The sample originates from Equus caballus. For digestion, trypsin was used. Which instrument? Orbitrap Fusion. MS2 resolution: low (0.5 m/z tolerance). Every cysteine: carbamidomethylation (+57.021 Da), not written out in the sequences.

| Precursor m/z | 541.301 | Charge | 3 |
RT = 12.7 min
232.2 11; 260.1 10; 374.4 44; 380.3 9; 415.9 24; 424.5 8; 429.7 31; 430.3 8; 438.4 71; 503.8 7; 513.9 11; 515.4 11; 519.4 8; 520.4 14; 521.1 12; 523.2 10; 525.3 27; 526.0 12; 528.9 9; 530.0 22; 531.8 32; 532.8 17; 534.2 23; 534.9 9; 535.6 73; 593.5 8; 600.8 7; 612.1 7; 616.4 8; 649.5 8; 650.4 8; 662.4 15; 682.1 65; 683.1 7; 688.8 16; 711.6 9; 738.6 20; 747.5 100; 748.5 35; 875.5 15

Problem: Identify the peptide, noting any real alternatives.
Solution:
1. CVYKPVQPGPHVIK	99%

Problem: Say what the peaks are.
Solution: 593.5 (y5) | 650.4 (y6) | 747.5 (y7) | 600.8 (y11^2+) | 515.4 (b9^2+) | 738.6 (b13^2+) | 534.2 (b4-NH3) | 232.2 (a2) | 260.1 (b2 or y2) | 374.4 (y7^2+ or b6^2+) | 438.4 (y8^2+ or b7^2+) | 682.1 (y12^2+ or b12^2+) | 875.5 (y8 or b7) | 535.6 (precursor-H2O^3+) | 748.5 (y7 isotope)

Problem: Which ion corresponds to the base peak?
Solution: Peak m/z 747.5 -> y7: the last 7 residues (PGPHVIK), charge 1+.